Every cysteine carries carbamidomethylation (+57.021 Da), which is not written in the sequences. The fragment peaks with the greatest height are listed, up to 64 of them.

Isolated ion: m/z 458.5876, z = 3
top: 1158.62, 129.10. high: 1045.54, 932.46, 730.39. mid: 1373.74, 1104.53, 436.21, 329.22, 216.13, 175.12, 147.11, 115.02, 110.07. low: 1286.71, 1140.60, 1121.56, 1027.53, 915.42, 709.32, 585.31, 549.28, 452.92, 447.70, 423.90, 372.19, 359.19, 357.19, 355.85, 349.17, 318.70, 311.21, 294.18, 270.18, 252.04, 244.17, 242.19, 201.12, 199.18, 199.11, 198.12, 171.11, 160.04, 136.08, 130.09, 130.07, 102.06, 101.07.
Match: SKLLSDQAEARR
Confidence in the match: 0.99
Competing matches: nothing close
Mods: none | Elemental formula: C56H100N20O20 | Explained intensity: 65% | Bonds covered: 6 of 11 | Protein: Ribosomal protein L19 (NEMVEDRAFT_v1g248539, A7T1P0) | Residues: 152-163 | Protein's organism: Nematostella vectensis | Neutral mass: 1372.741 Da
Fragment annotation: 101.07: imm(Q), 102.06: imm(E), 175.12: y1, 198.12: b2-H2O, 199.11: b2-NH3, 201.12: internal LS, 216.13: b2, 242.19: internal KL, 311.21: b3-H2O, 329.22: b3, 357.19: y6-NH3^2, 585.31: y5-NH3, 730.39: y6, 915.42: y8-NH3, 932.46: y8, 1027.53: y9-H2O, 1045.54: y9, 1140.60: y10-H2O, 1158.62: y10, 1286.71: y11, 1373.74: parent

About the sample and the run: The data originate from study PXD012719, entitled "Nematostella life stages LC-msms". Organism(s): Nematostella vectensis. Proteins were digested with trypsin. Data acquired on Q Exactive. These are deconvoluted peaks, so an ion of higher charge, the precursor included, can appear at its 1+ m/z.